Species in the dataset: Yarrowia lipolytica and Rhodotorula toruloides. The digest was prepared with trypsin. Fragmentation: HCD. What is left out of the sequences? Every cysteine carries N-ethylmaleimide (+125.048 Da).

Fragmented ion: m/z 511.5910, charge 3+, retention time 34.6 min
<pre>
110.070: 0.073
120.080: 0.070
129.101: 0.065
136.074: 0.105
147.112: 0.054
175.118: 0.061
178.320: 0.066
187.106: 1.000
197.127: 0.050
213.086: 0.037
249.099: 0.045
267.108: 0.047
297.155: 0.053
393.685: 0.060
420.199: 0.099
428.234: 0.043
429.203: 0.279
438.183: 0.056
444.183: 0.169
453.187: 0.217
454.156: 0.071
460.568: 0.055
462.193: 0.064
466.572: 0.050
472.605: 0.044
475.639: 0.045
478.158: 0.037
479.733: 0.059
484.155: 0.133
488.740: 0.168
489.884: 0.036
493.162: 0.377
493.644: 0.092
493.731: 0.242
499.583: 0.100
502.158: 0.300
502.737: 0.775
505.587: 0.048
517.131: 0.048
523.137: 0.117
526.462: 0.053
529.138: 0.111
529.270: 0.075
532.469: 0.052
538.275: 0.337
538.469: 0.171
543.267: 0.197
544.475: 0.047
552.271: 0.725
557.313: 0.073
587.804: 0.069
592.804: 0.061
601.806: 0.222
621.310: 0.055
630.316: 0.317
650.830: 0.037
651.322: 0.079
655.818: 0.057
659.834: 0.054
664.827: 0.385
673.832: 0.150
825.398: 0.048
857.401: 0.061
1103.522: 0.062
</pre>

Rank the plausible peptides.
{"EHERPHAFVVGSPA": "99%"}

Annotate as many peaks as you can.
187.106 y2 +PA; 267.108 b2 +EH; 393.685 b6++; 857.401 b7 +A; 429.203 b7++; 502.737 b8++ +F; 552.271 b9++ +V; 601.806 b10++ +V; 630.316 b11++ +G; 673.832 b12++ +S; 249.099 b2-H2O; 420.199 b7-H2O++; 493.731 b8-H2O++; 543.267 b9-H2O++; 592.804 b10-H2O++; 621.310 b11-H2O++; 664.827 b12-H2O++; 505.587 prec-H2O+++; 110.070 Imm-H; 120.080 Imm-F

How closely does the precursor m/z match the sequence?
The mass error is -1.3 ppm, as the calculated m/z is 511.5917.

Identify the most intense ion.
It is y2 at m/z 187.106: the last 2 residues (PA), charge 1+.

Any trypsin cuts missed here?
Zero.

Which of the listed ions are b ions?
b2, b6, b7, b8, b9, b10, b11 and b12.